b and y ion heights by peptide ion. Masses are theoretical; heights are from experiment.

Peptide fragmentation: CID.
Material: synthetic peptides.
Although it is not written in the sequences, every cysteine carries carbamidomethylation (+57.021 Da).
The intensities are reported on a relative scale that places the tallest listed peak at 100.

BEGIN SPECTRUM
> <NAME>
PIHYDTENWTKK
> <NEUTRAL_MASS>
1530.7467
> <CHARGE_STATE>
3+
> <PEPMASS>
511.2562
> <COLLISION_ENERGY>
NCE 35
m/z;rel_int;annotation
1257.553;1;b10
1184.558;1;y9
1156.506;1;b9
1021.495;2;y8
970.427;2;b8
906.468;2;y7
856.384;4;b7
805.420;1;y6
727.341;2;b6
717.854;12;y11++
693.328;1;b11++
676.378;8;y5
661.312;100;y10++
629.280;1;b10++
626.293;15;b5
592.783;10;y9++
578.757;1;b9++
562.335;4;y4
511.266;1;b4
511.251;1;y8++
485.717;3;b8++
453.738;34;y7++
428.695;4;b7++
403.214;1;y6++
376.255;4;y3
364.174;2;b6++
348.203;4;b3
338.692;7;y5++
313.650;3;b5++
281.671;1;y4++
275.208;1;y2
256.137;1;b4++
211.144;5;b2
147.113;1;y1
END SPECTRUM

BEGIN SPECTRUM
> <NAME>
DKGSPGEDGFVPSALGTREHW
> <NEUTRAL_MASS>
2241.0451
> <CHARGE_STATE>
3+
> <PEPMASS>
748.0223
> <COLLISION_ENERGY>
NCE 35
m/z;rel_int;annotation
1900.904;1;b19
1571.760;1;y14
1514.712;1;b16
1457.691;2;b15
1456.733;3;y13
1399.712;1;y12
1344.607;3;b14
1273.570;1;b13
1252.643;2;y11
1186.537;1;b12
1153.575;37;y10
1089.485;33;b11
1064.016;1;y20++
1056.522;5;y9
1019.485;37;b20++
990.416;19;b10
971.458;11;y18++
969.490;6;y8
950.955;18;b19++
927.942;100;y17++
898.453;20;y7
886.434;5;b18++
879.416;7;y16++
850.905;2;y15++
843.348;4;b9
808.384;1;b17++
786.384;28;y14++
786.326;28;b8
785.369;32;y6
757.860;1;b16++
729.349;27;b15++
728.870;27;y13++
728.347;7;y5
700.359;1;y12++
672.807;4;b14++
671.299;6;b7
637.288;3;b13++
627.300;10;y4
626.825;10;y11++
593.772;1;b12++
577.291;41;y10++
545.246;3;b11++
542.257;2;b6
528.765;2;y9++
495.712;2;b10++
485.249;5;y8++
485.235;5;b5
471.199;1;y3
449.730;3;y7++
422.178;1;b9++
393.667;2;b8++
393.188;2;y6++
388.183;7;b4
364.677;1;y5++
342.156;3;y2
336.153;1;b7++
314.154;1;y4++
301.151;2;b3
271.632;1;b6++
244.129;2;b2
243.121;1;b5++
236.103;1;y3++
END SPECTRUM

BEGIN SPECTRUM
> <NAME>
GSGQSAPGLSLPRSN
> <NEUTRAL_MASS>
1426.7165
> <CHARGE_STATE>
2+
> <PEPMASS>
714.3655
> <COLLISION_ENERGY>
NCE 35
m/z;rel_int;annotation
1295.670;1;b14
1283.670;1;y13
1226.649;1;y12
1208.638;1;b13
1098.590;8;y11
1052.537;1;b12
1011.558;8;y10
955.484;17;b11
940.521;100;y9
843.468;5;y8
842.400;5;b10
786.447;2;y7
755.368;8;b9
673.363;18;y6
648.339;2;b14++
642.339;2;y13++
642.284;2;b8
613.828;1;y12++
604.823;1;b13++
586.331;11;y5
585.263;1;b7
506.283;1;y10++
488.210;11;b6
473.247;34;y4
422.238;1;y8++
417.173;2;b5
376.194;1;y3
330.141;1;b4
220.093;1;y2
202.082;1;b3
END SPECTRUM

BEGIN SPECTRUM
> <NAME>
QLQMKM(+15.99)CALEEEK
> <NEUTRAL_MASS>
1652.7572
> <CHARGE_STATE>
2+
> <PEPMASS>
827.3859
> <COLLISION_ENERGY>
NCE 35
m/z;rel_int;annotation
1525.706;5;y12
1507.659;11;b12
1412.622;21;y11
1378.616;28;b11
1284.563;50;y10
1249.574;30;b10
1153.523;48;y9
1120.531;14;b9
1025.428;100;y8
1007.447;18;b8
936.410;7;b7
878.392;70;y7
776.379;8;b6
763.357;99;y12++
754.333;68;b12++
718.362;40;y6
706.815;81;y11++
689.812;27;b11++
647.325;34;y5
642.785;26;y10++
629.344;9;b5
625.291;61;b10++
577.265;14;y9++
534.241;47;y4
513.218;6;y8++
504.227;9;b8++
501.249;19;b4
439.700;13;y7++
405.198;37;y3
388.693;27;b6++
370.208;38;b3
276.155;26;y2
242.150;4;b2
END SPECTRUM

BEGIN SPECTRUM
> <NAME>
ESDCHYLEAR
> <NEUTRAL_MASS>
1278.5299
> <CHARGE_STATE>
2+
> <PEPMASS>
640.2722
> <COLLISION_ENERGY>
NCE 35
m/z;rel_int;annotation
1150.495;1;y9
1105.426;9;b9
1063.463;7;y8
1034.388;60;b8
948.436;15;y7
905.346;21;b7
792.262;26;b6
788.405;54;y6
651.346;89;y5
629.198;11;b5
553.216;2;b9++
532.235;42;y8++
517.698;1;b8++
492.139;4;b4
488.283;65;y4
474.721;92;y7++
453.177;1;b7++
394.706;18;y6++
375.199;37;y3
332.109;2;b3
326.177;1;y5++
315.103;1;b5++
246.156;100;y2
217.082;1;b2
END SPECTRUM

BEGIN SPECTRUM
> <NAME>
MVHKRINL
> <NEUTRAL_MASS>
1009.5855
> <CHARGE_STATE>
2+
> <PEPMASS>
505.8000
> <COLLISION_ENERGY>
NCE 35
m/z;rel_int;annotation
879.552;1;y7
879.498;1;b7
780.484;15;y6
765.455;3;b6
652.371;3;b5
643.425;24;y5
515.330;10;y4
496.270;10;b4
440.280;15;y7++
440.253;15;b7++
390.746;100;y6++
383.231;3;b6++
368.175;13;b3
359.229;1;y3
326.689;1;b5++
322.216;1;y5++
246.145;1;y2
231.116;2;b2
END SPECTRUM

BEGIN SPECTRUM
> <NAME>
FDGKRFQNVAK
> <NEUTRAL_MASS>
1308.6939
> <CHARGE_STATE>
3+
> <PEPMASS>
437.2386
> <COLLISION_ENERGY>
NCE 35
m/z;rel_int;annotation
1092.558;1;b9
1047.606;1;y9
993.490;1;b8
990.584;1;y8
879.447;1;b7
862.489;1;y7
751.389;1;b6
706.388;1;y6
604.320;1;b5
582.301;41;b10++
581.820;26;y10++
559.320;4;y5
546.783;4;b9++
524.307;100;y9++
497.249;2;b8++
495.796;2;y8++
448.219;1;b4
440.227;1;b7++
431.748;21;y7++
431.261;21;y4
376.198;1;b6++
320.124;1;b3
317.218;1;y3
302.664;1;b5++
280.164;1;y5++
263.103;14;b2
224.613;1;b4++
218.150;2;y2
216.134;1;y4++
159.113;1;y3++
147.113;4;y1
END SPECTRUM

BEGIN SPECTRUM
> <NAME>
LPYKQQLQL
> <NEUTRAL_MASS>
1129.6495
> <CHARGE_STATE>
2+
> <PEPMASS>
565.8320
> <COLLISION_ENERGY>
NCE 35
m/z;rel_int;annotation
1017.573;3;y8
999.562;2;b8
920.520;16;y7
871.504;26;b7
758.420;11;b6
757.457;7;y6
630.361;4;b5
629.362;2;y5
509.290;100;y8++
502.302;6;b4
501.303;22;y4
500.285;34;b8++
460.764;8;y7++
436.255;7;b7++
379.713;3;b6++
374.207;5;b3
373.245;3;y3
260.160;7;y2
211.144;4;b2
END SPECTRUM

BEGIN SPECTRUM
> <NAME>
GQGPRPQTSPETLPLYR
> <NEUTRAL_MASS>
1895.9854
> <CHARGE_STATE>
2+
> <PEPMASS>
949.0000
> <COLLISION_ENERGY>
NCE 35
m/z;rel_int;annotation
1722.881;27;b16
1711.913;1;y15
1654.891;1;y14
1559.818;11;b15
1557.838;1;y13
1446.734;1;b14
1401.737;100;y12
1349.681;87;b13
1304.684;9;y11
1236.597;16;b12
1176.626;26;y10
1135.549;78;b11
1075.578;35;y9
1006.506;4;b10
988.546;57;y8
909.454;33;b9
891.493;14;y7
861.944;1;b16++
856.460;28;y15++
827.949;14;y14++
822.422;8;b8
780.412;4;b15++
779.423;3;y13++
762.451;88;y6
723.870;3;b14++
721.374;7;b7
701.372;3;y12++
675.344;5;b13++
661.403;18;y5
652.846;2;y11++
618.802;2;b12++
593.315;3;b6
588.817;2;y10++
568.278;1;b11++
548.319;53;y4
538.293;1;y9++
503.757;1;b10++
496.263;25;b5
494.777;2;y8++
455.230;1;b9++
451.266;2;y3
411.714;1;b8++
340.162;1;b4
338.182;4;y2
END SPECTRUM

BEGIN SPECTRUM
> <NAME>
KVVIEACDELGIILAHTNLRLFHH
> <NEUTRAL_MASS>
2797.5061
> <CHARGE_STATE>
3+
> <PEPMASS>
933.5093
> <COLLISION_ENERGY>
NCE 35
m/z;rel_int;annotation
1977.047;1;b18
1863.004;1;b17
1761.957;1;b16
1755.018;1;y15
1641.934;1;y14
1624.898;4;b15
1584.912;1;y13
1553.861;3;b14
1471.828;3;y12
1440.777;4;b13
1358.744;5;y11
1335.713;36;y23++
1327.693;9;b12
1322.226;63;b23++
1286.179;100;y22++
1253.696;27;b22++
1245.660;10;y10
1236.644;85;y21++
1214.609;8;b11
1180.162;98;b21++
1180.102;98;y20++
1174.623;16;y9
1157.587;9;b10
1123.620;9;b20++
1115.581;40;y19++
1080.063;48;y18++
1045.569;5;b19++
1044.503;5;b9
1037.564;19;y8
1000.047;9;y17++
989.027;5;b18++
942.534;21;y16++
936.516;1;y7
915.460;54;b8
881.482;8;b16++
878.012;17;y15++
822.473;9;y6
821.470;16;y14++
812.953;5;b15++
800.433;10;b7
792.960;6;y13++
777.434;4;b14++
736.418;9;y12++
720.892;4;b13++
709.389;4;y5
679.876;7;y11++
664.350;7;b12++
640.403;10;b6
623.334;6;y10++
607.808;2;b11++
587.815;7;y9++
579.297;3;b10++
569.366;10;b5
553.288;3;y4
519.286;3;y8++
458.234;2;b8++
440.323;8;b4
440.204;8;y3
355.198;1;y5++
327.239;5;b3
293.136;1;y2
285.186;1;b5++
277.148;1;y4++
END SPECTRUM

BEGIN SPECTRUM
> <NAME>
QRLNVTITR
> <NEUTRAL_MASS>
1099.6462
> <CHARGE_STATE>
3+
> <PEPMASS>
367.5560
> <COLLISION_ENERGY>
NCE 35
m/z;rel_int;annotation
816.494;1;y7
712.410;2;b6
703.410;1;y6
611.362;20;b5
589.367;4;y5
512.294;29;b4
490.298;76;y4
486.801;3;y8++
463.775;3;b8++
413.251;3;b7++
408.751;6;y7++
398.251;2;b3
389.251;100;y3
356.709;63;b6++
352.208;7;y6++
306.185;48;b5++
295.187;6;y5++
285.167;4;b2
276.167;37;y2
256.651;10;b4++
245.653;31;y4++
195.129;7;y3++
175.119;7;y1
143.087;1;b2++
END SPECTRUM

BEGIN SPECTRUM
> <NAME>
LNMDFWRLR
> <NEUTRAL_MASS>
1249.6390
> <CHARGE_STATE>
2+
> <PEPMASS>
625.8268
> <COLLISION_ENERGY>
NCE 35
m/z;rel_int;annotation
1137.562;1;y8
1076.535;16;b8
1023.519;100;y7
963.451;11;b7
892.479;3;y6
807.349;2;b6
777.452;11;y5
630.383;1;y4
621.270;1;b5
569.285;17;y8++
512.263;42;y7++
482.229;2;b7++
474.202;7;b4
446.743;7;y6++
444.304;4;y3
389.230;94;y5++
359.175;2;b3
315.695;1;y4++
288.203;8;y2
228.134;16;b2
175.119;1;y1
END SPECTRUM

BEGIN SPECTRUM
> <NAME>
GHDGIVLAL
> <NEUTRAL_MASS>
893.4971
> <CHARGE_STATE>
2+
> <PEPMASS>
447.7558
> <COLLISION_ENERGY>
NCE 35
m/z;rel_int;annotation
763.410;41;b8
700.424;1;y7
692.373;32;b7
585.397;1;y6
579.289;11;b6
480.220;5;b5
419.245;1;y8++
415.292;5;y4
382.208;100;b8++
367.136;1;b4
346.690;2;b7++
316.223;8;y3
203.139;15;y2
195.088;1;b2
132.102;6;y1
END SPECTRUM

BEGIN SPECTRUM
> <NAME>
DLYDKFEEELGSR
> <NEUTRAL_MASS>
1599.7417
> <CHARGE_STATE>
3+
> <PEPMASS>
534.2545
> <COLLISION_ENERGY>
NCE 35
m/z;rel_int;annotation
1169.500;4;b9
1094.548;1;y9
1040.457;1;b8
966.453;1;y8
911.415;1;b7
819.384;1;y7
782.372;1;b6
743.365;1;y12++
713.822;1;b12++
690.342;2;y6
686.823;100;y11++
670.306;3;b11++
641.796;27;b10++
635.304;2;b5
605.291;12;y10++
585.253;13;b9++
561.299;4;y5
547.777;1;y9++
520.732;4;b8++
507.209;4;b4
456.211;2;b7++
432.257;8;y4
410.196;1;y7++
392.182;3;b3
345.674;2;y6++
319.172;26;y3
318.155;1;b5++
281.153;1;y5++
262.151;2;y2
229.118;11;b2
216.632;1;y4++
175.119;1;y1
END SPECTRUM